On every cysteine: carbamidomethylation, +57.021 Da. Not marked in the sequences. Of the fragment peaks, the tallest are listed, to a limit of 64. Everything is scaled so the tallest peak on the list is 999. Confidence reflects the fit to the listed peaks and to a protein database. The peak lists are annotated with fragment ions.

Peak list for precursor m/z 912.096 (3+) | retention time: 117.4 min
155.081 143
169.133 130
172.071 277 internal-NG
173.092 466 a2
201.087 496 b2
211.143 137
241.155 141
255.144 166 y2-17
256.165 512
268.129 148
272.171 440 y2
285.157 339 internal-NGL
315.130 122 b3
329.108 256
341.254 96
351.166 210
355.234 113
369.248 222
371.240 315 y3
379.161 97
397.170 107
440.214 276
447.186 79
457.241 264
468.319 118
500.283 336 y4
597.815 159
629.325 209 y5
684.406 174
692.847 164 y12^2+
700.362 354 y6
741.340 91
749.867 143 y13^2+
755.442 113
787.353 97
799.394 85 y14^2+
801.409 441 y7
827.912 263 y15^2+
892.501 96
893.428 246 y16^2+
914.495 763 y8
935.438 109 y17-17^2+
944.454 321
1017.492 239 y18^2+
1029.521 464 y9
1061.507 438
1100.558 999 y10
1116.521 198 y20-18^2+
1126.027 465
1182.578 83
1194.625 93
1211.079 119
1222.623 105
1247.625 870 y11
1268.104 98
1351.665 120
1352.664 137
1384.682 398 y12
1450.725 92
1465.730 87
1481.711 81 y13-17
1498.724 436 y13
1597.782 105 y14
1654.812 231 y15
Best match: AENGLESFTMGVNHFADLTAEEVPR
Chance of being right: 0.99
Other contenders: n/a
Calculated monoisotopic mass: 2733.2704 Da
Matched intensity: 62%
Source protein: Cystein proteinase inhibitor protein salarin (salarin, Q70SU8)
Residues: 312-336
Organism: Salmo salar
Observed mass: 2733.266 Da
Residues the ladder does not order: A1-E2, G4-S7, F8-T9, P24-R25

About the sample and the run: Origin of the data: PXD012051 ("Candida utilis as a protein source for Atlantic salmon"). The sample was sourced from Salmo salar. Atlantic salmon were fed a fishmeal control diet or diets with soybean meal and/or Candida utilis yeast to study distal intestine responses and plasma proteome changes. Plasma from four fish per diet (fishmeal, soybean meal, soybean meal plus 200 g/kg C. utilis, fishmeal plus 200 g/kg C. utilis) was sampled after 30 days of feeding and analysed by label-free proteomics. The sample: material: blood plasma. The proteins were cleaved with trypsin. Mass spectrometer used: Q Exactive.